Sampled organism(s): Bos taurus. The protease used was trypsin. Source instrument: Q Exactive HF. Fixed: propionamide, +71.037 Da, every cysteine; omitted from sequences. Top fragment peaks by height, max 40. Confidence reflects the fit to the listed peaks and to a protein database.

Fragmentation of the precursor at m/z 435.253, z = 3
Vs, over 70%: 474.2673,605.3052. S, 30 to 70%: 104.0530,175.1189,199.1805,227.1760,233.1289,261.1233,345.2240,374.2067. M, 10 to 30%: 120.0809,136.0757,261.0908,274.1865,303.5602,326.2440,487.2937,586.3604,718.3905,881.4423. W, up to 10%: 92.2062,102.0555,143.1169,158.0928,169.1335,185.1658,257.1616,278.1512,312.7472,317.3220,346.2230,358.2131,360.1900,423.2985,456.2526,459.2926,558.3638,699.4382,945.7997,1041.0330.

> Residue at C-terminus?
Arginine (R)

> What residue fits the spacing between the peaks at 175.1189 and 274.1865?
The residue matching the gap of 99.0676 is valine (V), residue mass 99.0684.

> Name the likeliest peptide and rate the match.
LLVPYLMEAVR, very high, 99%

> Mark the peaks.
175.1189	y1
274.1865	y2
345.2240	y3
474.2673	y4
605.3052	y5
718.3905	y6
227.1760	b2
326.2440	b3
423.2985	b4
586.3604	b5
699.4382	b6
158.0928	y1-NH3
257.1616	y2-NH3
456.2526	y4-H2O
199.1805	a2
558.3638	a5
233.1289	internal PY-CO
261.0908	internal ME
261.1233	internal PY
360.1900	internal VPY
374.2067	internal PYL
102.0555	imm E
104.0530	imm M
136.0757	imm Y

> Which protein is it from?
Hydroxyacyl-coenzyme A dehydrogenase, mitochondrial (HADH, F1N338), residues 222 to 232; it is shared, with other genes numbering 1.

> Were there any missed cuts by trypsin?
It has none.